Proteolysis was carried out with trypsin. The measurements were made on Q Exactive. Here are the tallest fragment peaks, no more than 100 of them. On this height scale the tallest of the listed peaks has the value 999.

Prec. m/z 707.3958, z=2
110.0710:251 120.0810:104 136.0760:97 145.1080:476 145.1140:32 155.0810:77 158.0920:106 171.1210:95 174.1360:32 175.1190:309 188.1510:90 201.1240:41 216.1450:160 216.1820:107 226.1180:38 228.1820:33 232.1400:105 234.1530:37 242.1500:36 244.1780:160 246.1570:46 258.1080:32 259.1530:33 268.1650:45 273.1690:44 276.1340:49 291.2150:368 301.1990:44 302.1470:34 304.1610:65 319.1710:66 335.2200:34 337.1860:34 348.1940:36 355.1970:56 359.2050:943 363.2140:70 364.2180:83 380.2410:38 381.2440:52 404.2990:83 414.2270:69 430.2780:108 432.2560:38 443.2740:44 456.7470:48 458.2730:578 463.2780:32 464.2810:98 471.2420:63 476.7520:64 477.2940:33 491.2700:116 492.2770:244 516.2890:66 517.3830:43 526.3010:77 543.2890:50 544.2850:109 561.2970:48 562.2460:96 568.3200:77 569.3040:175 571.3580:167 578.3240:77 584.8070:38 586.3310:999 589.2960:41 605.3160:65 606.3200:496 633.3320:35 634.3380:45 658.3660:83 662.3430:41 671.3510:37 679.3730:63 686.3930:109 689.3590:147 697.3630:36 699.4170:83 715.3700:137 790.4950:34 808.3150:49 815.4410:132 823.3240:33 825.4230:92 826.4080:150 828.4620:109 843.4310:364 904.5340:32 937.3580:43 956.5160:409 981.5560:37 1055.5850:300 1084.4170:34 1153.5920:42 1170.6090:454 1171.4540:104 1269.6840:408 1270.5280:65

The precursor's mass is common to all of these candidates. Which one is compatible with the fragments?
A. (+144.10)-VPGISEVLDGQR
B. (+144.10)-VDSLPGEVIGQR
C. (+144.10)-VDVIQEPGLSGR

It's C: (+144.10)-VDVIQEPGLSGR.

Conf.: 99%
Identified fragments:
586.3310: y6
359.2050: b2
458.2730: b3
145.1080: cleaved tag
1170.6090: y11
956.5160: y9
843.4310: y8
175.1190: y1
1055.5850: y10
569.3040: y6-17
571.3580: b4
244.1780: b1
826.4080: y8-17
715.3700: y7
828.4620: b6
430.2780: a3
216.1820: a1
158.0920: y1-17
232.1400: y2
825.4230: y8-18
699.4170: b5
568.3200: y6-18
155.0810: internal PG
319.1710: y3
355.1970: internal PGLS
268.1650: internal PGL
1153.5920: y11-17
201.1240: internal LS
432.2560: y4
697.3630: y7-18
242.1500: internal IQ
302.1470: y3-17
258.1080: internal QE